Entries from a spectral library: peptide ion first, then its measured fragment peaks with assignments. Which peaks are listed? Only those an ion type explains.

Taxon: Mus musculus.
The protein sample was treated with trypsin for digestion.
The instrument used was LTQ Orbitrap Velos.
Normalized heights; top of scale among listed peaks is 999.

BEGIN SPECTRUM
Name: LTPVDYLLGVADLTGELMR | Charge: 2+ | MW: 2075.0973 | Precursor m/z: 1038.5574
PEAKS
175.119 , 206 <y1> / 197.128 , 244 <b2-H2O> / 215.141 , 129 <b2>
279.097 , 131 <internal DY> / 306.154 , 86 <y2> / 312.154 , 999 <internal PVD>
392.184 , 152 <internal DYL> / 419.243 , 110 <y3> / 475.221 , 402 <internal PVDY>
605.299 , 116 <y5> / 671.341 , 104 <b6-H2O> / 706.362 , 109 <y6>
819.440 , 605 <y7> / 934.448 , 166 <y8> / 1005.502 , 466 <y9>
1104.576 , 247 <y10> / 1161.595 , 991 <y11> / 1274.682 , 513 <y12>
1550.816 , 124 <y14> / 1665.836 , 162 <y15>
END SPECTRUM
Match probability: 99%

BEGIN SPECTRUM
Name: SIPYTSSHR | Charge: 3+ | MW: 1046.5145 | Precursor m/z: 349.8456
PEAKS
86.098 , 348 <imm L/I> / 110.072 , 117 <imm H> / 136.076 , 285 <imm Y>
158.091 , 45 <y1-NH3> / 173.128 , 999 <a2> / 175.118 , 250 <y1>
201.123 , 61 <b2> / 225.098 , 30 <internal SH> / 233.127 , 347 <internal PY-CO>
237.122 , 50 <internal YT-CO> / 261.122 , 64 <internal PY> / 265.117 , 29 <internal YT>
295.151 , 34 <y2-NH3> / 312.181 , 52 <y2> / 399.211 , 52 <y3>
486.242 , 153 <y4> / 570.266 , 33 <y5-NH3> / 587.298 , 354 <y5>
750.355 , 131 <y6>
END SPECTRUM
Match probability: 99%

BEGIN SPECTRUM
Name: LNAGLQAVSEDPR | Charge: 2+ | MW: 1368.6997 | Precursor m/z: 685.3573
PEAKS
101.071 , 15 <imm Q> / 143.118 , 14 <internal GL-CO> / 158.091 , 26 <y1-NH3>
171.112 , 14 <internal GL> / 175.118 , 132 <y1> / 186.088 , 40 <internal NA>
211.108 , 34 <b2-NH3> / 228.134 , 120 <b2> / 242.150 , 44 <internal LQ>
243.111 , 54 <internal NAG> / 255.145 , 49 <y2-NH3> / 272.171 , 999 <y2>
299.171 , 53 <b3> / 339.164 , 57 <b4-NH3> / 356.191 , 37 <b4>
452.249 , 14 <b5-NH3> / 603.268 , 32 <y5> / 651.346 , 12 <b7-NH3>
773.378 , 48 <y7> / 901.437 , 36 <y8>
END SPECTRUM
Match probability: 99%

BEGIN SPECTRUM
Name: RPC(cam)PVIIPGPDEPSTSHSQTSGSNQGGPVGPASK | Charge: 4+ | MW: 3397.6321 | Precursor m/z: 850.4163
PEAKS
234.140 , 138 <y2> / 254.160 , 122 <b2> / 270.109 , 77 <internal GPD>
313.151 , 55 <internal GPAS> / 342.129 , 117 <internal PDE> / 367.161 , 234 <internal PGPD>
399.151 , 55 <internal GPDE> / 402.235 , 243 <y4> / 414.188 , 56 <b3>
441.250 , 55 <y5-H2O> / 459.255 , 547 <y5> / 496.202 , 141 <internal PGPDE>
582.318 , 82 <a5> / 610.311 , 379 <b5> / 655.378 , 216 <y7>
695.402 , 388 <a6> / 712.399 , 136 <y8> / 723.397 , 929 <b6>
769.419 , 317 <y9> / 808.487 , 999 <a7> / 836.481 , 983 <b7>
880.450 , 71 <y10-NH3> / 897.480 , 51 <y10> / 990.552 , 122 <b9>
1011.511 , 51 <y11> / 1034.468 , 101 <y22^2+> / 1155.584 , 65 <y13>
1202.630 , 55 <b11> / 1242.612 , 93 <y14> / 1343.661 , 80 <y15>
END SPECTRUM
Match probability: 99%